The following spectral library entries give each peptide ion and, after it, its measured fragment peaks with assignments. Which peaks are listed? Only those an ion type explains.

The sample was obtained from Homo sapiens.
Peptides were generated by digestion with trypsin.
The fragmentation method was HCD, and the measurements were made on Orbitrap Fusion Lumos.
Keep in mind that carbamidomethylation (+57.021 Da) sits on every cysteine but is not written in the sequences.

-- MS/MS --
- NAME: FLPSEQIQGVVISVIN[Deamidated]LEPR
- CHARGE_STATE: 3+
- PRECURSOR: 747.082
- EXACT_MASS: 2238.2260
Mass & Relative & Annotation \\
120.0808 & 10 & immonium F \\
233.1647 & 29 & a2 \\
255.1450 & 4 & y2-NH3 \\
261.1595 & 16 & b2 \\
272.1715 & 38 & y2 \\
371.7083 & 4 & y6^2 \\
401.2143 & 8 & y3 \\
442.1929 & 13 & internal PSEQ \\
514.2985 & 49 & y4 \\
555.2772 & 14 & internal PSEQI \\
629.3254 & 74 & y5 \\
683.3361 & 13 & internal PSEQIQ \\
702.3456 & 6 & b6 \\
742.4100 & 100 & y6 \\
815.4301 & 8 & b7 \\
841.4815 & 22 & y7 \\
910.5017 & 4 & y8-H2O \\
928.5101 & 62 & y8 \\
943.4883 & 6 & b8 \\
1000.5103 & 16 & b9 \\
1041.5944 & 30 & y9 \\
1099.5784 & 28 & b10 \\
1140.6624 & 17 & y10 \\
1198.6467 & 14 & b11 \\
1296.7526 & 6 & y12 \\
Confidence in the match: very strong

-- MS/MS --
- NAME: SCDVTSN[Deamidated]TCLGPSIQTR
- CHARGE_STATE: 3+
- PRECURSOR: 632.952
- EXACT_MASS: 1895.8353
Mass & Relative & Annotation \\
133.0431 & 12 & immonium C(cam) \\
175.1189 & 19 & y1 \\
248.0699 & 11 & b2 \\
351.2004 & 22 & y6^2 \\
363.0967 & 16 & b3 \\
404.2251 & 11 & y3 \\
434.1703 & 7 & a4 \\
462.1656 & 12 & b4 \\
517.3103 & 9 & y4 \\
563.2136 & 9 & b5 \\
604.3431 & 19 & y5 \\
701.3947 & 82 & y6 \\
758.4164 & 100 & y7 \\
765.2732 & 7 & b7 \\
871.5010 & 25 & y8 \\
1026.3512 & 6 & b9 \\
Confidence in the match: very strong